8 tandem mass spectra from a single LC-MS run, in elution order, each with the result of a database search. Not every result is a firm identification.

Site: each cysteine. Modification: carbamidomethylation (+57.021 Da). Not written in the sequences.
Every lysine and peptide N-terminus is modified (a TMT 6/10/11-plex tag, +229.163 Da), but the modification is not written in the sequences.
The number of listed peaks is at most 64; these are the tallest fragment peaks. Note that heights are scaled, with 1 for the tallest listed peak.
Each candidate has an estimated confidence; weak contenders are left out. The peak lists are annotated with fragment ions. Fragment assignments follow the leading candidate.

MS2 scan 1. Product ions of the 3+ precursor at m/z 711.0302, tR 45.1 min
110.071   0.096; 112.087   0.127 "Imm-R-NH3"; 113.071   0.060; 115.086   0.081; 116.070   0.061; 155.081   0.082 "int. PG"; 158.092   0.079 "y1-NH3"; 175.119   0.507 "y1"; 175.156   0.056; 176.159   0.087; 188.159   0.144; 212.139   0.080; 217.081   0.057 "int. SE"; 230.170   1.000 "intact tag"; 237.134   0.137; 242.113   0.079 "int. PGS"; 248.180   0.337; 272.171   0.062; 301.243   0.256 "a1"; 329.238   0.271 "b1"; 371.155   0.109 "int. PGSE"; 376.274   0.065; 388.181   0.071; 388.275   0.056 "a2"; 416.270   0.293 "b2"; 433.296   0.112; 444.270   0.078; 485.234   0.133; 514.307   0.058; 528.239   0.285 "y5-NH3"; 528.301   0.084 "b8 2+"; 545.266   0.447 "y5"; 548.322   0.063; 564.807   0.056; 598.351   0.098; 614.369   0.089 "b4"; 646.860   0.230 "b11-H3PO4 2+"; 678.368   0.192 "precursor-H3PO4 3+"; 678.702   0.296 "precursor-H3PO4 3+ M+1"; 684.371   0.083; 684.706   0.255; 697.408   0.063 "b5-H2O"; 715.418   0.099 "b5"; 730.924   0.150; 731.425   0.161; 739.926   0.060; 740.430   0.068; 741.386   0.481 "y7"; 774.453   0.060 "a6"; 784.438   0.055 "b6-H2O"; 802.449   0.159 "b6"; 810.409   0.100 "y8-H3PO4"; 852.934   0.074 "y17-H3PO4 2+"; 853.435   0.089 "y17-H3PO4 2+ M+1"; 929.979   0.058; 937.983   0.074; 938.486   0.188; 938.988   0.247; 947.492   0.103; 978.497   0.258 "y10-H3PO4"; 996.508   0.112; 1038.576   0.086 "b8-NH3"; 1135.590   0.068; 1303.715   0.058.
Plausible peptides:
1. VSPTTSPRPAS(ph)PVPGSER - very strong, 99%

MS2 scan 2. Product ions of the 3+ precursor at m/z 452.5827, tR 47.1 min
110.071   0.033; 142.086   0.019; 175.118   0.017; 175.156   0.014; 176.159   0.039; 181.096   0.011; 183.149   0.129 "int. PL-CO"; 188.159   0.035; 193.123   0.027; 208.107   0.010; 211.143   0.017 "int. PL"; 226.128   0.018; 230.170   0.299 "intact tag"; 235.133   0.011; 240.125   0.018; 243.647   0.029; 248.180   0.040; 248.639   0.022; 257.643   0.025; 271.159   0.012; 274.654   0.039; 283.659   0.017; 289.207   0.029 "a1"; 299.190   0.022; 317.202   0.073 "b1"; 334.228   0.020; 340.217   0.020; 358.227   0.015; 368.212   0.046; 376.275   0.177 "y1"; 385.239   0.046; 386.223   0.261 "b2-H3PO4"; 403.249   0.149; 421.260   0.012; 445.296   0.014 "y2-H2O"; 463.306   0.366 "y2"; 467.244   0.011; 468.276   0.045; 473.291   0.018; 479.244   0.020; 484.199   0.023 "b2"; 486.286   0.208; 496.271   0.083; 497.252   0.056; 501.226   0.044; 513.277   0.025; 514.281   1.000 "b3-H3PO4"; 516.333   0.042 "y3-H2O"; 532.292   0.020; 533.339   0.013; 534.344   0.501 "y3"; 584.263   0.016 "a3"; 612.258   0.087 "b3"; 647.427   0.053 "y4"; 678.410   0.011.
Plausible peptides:
1. SS(ph)QPLASK - strong, 95%

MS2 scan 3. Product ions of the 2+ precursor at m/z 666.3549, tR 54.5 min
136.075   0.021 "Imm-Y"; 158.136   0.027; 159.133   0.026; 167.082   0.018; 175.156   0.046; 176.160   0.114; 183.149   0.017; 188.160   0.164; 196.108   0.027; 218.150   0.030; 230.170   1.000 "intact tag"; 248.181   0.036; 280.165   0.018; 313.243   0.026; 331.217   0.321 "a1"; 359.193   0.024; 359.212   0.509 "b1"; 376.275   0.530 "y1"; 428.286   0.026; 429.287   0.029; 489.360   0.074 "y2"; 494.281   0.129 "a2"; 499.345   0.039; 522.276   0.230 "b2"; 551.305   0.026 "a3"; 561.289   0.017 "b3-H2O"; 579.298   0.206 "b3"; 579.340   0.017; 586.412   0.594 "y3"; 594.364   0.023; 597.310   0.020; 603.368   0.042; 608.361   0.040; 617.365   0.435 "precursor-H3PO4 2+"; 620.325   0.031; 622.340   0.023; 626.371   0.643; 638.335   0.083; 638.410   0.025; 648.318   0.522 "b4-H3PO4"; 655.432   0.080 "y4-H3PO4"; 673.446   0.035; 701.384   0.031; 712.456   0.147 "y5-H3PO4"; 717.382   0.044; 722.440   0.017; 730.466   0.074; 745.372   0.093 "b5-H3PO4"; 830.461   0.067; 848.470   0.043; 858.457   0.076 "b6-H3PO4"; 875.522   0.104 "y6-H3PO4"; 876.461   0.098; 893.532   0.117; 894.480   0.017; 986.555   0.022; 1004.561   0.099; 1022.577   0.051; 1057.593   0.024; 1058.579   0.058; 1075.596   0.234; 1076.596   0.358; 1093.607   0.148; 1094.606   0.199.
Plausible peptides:
1. EYGS(ph)PLK - very strong, 99%

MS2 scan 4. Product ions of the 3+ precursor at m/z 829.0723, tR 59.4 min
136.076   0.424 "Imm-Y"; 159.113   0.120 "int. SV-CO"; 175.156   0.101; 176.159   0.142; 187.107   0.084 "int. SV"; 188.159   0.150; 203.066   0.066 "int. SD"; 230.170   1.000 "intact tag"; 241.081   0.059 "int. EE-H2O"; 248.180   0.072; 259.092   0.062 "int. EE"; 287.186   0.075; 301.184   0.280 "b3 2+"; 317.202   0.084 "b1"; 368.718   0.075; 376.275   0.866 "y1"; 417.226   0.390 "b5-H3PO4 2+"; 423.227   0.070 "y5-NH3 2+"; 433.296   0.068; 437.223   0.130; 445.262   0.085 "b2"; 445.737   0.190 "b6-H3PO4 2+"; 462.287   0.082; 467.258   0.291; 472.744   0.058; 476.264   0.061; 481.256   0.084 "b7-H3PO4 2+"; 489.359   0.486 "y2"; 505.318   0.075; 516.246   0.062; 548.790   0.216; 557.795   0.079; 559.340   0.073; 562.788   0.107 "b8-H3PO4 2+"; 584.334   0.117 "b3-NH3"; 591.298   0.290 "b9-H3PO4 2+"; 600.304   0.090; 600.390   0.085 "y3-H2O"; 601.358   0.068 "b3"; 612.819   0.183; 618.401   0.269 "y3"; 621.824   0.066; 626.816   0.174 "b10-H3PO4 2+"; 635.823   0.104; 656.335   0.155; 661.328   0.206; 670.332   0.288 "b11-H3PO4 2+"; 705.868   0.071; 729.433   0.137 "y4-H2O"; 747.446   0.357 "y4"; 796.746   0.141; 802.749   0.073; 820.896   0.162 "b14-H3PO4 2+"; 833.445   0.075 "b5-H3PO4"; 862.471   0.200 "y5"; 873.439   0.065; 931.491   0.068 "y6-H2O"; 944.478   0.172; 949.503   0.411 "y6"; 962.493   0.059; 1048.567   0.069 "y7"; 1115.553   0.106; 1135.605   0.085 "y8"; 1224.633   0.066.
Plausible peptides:
1. SQRYS(ph)GAYGASVSDEELK - very strong, 99%

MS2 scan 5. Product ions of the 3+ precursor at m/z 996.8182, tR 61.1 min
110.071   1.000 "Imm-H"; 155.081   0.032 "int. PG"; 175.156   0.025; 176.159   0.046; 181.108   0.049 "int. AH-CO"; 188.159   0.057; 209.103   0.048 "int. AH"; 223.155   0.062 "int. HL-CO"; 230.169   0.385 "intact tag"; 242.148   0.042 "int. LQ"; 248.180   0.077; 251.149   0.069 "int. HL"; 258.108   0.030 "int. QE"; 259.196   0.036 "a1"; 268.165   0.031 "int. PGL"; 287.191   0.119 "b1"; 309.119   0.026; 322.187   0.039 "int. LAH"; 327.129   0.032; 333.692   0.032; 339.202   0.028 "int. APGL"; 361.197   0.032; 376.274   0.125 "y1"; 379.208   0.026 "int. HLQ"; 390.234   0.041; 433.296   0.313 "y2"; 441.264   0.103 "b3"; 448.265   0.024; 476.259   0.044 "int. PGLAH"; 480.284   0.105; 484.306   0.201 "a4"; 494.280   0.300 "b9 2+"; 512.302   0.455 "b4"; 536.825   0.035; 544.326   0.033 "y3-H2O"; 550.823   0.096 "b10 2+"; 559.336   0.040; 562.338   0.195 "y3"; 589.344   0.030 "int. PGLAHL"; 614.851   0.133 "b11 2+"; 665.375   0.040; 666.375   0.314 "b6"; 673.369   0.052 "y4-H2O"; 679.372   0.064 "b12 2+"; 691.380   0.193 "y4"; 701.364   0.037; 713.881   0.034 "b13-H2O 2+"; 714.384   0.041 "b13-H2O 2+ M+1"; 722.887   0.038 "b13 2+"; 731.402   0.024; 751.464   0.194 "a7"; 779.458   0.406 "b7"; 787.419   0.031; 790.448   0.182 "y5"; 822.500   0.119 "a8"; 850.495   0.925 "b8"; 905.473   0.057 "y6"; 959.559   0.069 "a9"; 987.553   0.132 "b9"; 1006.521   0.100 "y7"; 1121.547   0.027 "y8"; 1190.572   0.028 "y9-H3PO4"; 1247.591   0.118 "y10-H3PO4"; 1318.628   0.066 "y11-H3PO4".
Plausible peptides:
1. GPGAPGLAHLQESQAGS(ph)DTDVEEGK - very strong, 98%

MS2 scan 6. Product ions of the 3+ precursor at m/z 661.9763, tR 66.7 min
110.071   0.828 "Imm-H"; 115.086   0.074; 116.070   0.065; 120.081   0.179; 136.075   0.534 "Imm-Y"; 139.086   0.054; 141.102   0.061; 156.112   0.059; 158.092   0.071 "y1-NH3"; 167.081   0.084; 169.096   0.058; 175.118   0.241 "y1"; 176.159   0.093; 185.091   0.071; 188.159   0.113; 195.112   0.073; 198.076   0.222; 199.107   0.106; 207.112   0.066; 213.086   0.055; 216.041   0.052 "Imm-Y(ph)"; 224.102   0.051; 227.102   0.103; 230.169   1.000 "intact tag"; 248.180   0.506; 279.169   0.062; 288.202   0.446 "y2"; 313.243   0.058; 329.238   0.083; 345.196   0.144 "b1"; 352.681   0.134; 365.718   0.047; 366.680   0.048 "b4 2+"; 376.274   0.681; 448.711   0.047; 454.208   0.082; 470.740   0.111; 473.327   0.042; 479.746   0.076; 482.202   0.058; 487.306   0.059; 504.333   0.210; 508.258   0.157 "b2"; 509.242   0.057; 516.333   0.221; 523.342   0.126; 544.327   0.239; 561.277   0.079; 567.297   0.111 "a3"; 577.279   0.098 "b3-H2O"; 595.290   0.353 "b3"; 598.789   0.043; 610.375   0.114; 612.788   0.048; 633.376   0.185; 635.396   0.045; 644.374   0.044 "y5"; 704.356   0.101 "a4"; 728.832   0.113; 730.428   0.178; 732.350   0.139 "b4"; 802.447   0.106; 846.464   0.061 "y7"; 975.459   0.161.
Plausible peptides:
1. DYSHYY(ph)TTIQDLR - moderate, 75%
2. DYSHY(ph)YTTIQDLR - very weak, 25%
Too few site-determining ions to place the modification firmly.

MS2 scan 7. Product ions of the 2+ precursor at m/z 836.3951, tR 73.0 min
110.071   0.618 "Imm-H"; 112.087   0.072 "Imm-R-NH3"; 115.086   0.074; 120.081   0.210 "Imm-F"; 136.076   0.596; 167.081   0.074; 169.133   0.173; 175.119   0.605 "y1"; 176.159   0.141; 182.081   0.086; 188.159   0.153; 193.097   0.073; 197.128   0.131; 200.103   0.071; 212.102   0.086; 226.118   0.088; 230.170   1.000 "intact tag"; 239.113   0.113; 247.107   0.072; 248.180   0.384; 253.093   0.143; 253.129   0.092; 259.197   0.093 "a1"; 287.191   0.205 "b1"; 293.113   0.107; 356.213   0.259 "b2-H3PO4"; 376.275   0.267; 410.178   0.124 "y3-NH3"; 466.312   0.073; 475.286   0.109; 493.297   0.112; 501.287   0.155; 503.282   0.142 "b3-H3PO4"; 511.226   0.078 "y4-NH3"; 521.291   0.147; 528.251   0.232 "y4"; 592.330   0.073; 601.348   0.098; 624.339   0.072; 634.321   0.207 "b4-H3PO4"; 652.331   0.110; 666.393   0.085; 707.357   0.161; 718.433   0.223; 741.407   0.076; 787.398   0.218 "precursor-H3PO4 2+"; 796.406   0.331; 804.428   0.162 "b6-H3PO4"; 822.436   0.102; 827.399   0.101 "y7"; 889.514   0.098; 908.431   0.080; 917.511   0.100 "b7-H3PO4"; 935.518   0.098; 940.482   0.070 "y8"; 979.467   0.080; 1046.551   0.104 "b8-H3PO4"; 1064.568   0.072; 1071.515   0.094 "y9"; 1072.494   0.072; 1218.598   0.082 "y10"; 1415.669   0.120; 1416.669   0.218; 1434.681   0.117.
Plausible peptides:
1. GS(ph)FMLGLETHDR - very strong, 99%

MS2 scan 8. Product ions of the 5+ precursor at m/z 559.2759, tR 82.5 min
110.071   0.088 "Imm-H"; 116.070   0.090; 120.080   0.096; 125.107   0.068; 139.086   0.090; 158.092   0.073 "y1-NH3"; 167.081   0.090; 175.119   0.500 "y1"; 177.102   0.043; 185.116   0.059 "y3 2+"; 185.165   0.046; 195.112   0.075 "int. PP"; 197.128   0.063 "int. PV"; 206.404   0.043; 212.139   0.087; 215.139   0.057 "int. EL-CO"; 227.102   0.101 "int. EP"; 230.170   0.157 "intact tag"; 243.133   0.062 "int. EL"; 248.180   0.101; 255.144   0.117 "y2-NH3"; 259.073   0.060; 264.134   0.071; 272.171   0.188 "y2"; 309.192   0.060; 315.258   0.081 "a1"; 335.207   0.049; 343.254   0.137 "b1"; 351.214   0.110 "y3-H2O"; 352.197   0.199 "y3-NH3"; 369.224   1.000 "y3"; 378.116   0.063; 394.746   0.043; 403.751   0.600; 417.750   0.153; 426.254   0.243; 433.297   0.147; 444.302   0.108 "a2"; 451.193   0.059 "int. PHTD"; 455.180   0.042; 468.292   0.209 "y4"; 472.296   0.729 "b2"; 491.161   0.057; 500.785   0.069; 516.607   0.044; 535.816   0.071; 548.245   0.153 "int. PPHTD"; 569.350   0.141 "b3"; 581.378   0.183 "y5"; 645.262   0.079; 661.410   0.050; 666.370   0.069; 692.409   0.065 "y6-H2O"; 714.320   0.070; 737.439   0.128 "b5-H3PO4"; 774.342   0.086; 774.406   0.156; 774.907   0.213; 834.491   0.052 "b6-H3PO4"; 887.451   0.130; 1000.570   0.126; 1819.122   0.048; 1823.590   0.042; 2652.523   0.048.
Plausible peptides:
1. LEPVS(ph)PPS(ph)PPHTDPELELVPPR - moderate, 75%
2. LEPVS(ph)PPSPPHT(ph)DPELELVPPR - very weak, 15%
Too few site-determining ions to place the modification firmly.

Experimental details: Organism of origin: Homo sapiens. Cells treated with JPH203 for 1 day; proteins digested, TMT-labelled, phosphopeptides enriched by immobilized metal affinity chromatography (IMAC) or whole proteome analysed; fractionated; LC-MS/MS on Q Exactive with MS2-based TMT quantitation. Conditions of this sample: strain: KKU-213; material: biliary tract cancer cells; extract: IMAC phosphopeptide enrichment. Digestion was done with trypsin. The instrument used was Q Exactive.